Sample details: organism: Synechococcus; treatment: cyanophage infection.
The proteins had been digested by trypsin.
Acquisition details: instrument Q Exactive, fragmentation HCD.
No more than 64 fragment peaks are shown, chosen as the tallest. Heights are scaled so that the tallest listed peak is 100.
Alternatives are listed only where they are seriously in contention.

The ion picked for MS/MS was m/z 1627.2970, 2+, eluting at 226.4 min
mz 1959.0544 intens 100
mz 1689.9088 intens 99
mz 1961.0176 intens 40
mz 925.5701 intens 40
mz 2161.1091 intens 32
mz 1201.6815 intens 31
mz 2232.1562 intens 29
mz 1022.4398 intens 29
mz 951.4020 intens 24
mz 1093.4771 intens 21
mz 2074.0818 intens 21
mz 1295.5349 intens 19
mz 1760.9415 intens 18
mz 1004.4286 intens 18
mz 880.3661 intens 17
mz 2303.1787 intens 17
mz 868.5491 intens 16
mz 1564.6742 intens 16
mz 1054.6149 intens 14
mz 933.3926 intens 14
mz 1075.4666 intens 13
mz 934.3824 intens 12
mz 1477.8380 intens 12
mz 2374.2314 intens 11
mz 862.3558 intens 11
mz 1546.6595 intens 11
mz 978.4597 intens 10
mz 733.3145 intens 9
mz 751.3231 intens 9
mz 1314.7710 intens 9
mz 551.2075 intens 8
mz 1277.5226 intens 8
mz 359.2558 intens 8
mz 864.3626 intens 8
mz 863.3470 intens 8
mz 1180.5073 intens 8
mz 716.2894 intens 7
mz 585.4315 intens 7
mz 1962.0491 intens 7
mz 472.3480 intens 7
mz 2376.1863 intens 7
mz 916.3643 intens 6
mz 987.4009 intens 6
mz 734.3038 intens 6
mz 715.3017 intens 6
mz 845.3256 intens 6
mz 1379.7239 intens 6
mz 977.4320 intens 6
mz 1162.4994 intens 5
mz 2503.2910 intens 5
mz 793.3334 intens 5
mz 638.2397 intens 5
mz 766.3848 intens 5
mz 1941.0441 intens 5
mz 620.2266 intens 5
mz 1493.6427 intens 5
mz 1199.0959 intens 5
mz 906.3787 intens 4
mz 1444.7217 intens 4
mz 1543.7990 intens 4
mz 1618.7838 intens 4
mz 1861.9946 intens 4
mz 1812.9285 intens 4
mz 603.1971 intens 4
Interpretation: SAYNDSLEAAASDPTAPDYIFEGPGELLLVK [firm]
Molecular formula: C146H221N33O51; Theoretical neutral mass: 3252.5714 Da; Precursor error: +2.5 ppm; Matched intensity: 82%; Bond coverage: 20 of 30; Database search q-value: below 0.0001; Stretches of unproven order: S1-D5, P17-D18, P24-E26, L28-K31
Peak identities:
y4 472.35
b5 551.21
y5 585.43
b6-H2O 620.23
b6 638.24
b7-H2O 733.31
b7-NH3 734.30
b7 751.32
b8-H2O 862.36
b8-NH3 863.35
y8 868.55
b8 880.37
y9 925.57
b9-H2O 933.39
b9-NH3 934.38
b9 951.40
b10-H2O 1004.43
b10 1022.44
y10 1054.61
b11-H2O 1075.47
b11 1093.48
b12-H2O 1162.50
b12 1180.51
y11 1201.68
b13-H2O 1277.52
b13 1295.53
y12 1314.77
y13 1477.84
b15 1493.64
b16-H2O 1546.66
b16 1564.67
prec-NH3^2 1618.78
y15 1689.91
y16 1760.94
y17 1861.99
y18-H2O 1941.04
y18 1959.05
y19 2074.08
y20 2161.11
y21 2232.16
y22 2303.18
y23 2374.23